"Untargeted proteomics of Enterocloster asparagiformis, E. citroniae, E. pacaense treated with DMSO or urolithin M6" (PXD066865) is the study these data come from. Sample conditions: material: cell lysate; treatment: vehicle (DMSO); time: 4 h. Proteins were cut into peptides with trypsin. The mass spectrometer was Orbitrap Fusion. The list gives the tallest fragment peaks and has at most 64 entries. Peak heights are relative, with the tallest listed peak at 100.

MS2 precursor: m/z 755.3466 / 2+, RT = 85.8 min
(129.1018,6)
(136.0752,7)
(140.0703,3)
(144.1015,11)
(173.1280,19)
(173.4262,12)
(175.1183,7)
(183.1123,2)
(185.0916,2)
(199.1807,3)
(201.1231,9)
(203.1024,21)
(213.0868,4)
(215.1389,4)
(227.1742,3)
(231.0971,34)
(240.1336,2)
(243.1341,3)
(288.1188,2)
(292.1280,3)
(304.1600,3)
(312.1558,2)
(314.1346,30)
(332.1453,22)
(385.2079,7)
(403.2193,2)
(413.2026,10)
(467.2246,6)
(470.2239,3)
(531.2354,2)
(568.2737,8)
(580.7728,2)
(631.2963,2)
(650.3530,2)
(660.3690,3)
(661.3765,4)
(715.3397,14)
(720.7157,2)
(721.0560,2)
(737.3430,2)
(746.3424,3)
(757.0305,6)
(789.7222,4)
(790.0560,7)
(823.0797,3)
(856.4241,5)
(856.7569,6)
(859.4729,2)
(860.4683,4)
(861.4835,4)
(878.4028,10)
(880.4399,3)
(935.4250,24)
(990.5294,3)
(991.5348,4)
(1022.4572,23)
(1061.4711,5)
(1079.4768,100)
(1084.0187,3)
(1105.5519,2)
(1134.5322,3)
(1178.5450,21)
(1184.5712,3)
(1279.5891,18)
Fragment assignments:
| m/z | ion |
|---|---|
| 175.1183 | y1 |
| 304.1600 | y2 |
| 467.2246 | y3 |
| 568.2737 | y4 |
| 715.3397 | y5 |
| 878.4028 | y6 |
| 935.4250 | y7 |
| 1022.4572 | y8 |
| 1079.4768 | y9 |
| 1178.5450 | y10 |
| 1279.5891 | y11 |
| 231.0971 | b2 |
| 332.1453 | b3 |
| 1061.4711 | y9-H2O |
| 531.2354 | y9-H2O^2 |
| 580.7728 | y10-H2O^2 |
| 631.2963 | y11-H2O^2 |
| 213.0868 | b2-H2O |
| 314.1346 | b3-H2O |
| 413.2026 | b4-H2O |
| 470.2239 | b5-H2O |
| 203.1024 | a2 |
| 746.3424 | precursor-H2O^2 |
| 173.1280 | int TV-CO |
| 183.1123 | int TV-H2O |
| 201.1231 | int TV |
| 136.0752 | immonium Y |
Best match: TETVGSGYFTYER (confident, 99%)
Modified residues: none; Chemical formula: C67H96N16O24; Error: +0.2 ppm; Matched intensity: 74%; Bonds covered: 11 of 12; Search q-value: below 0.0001; Source protein: Zinc-ribbon domain-containing protein (CLOSTASPAR_02760, C0D0H4); Protein positions: 440-452; Organism: [Clostridium] asparagiforme; Observed mass: 1508.679 Da; Order not fixed by the main ion series: T1-E2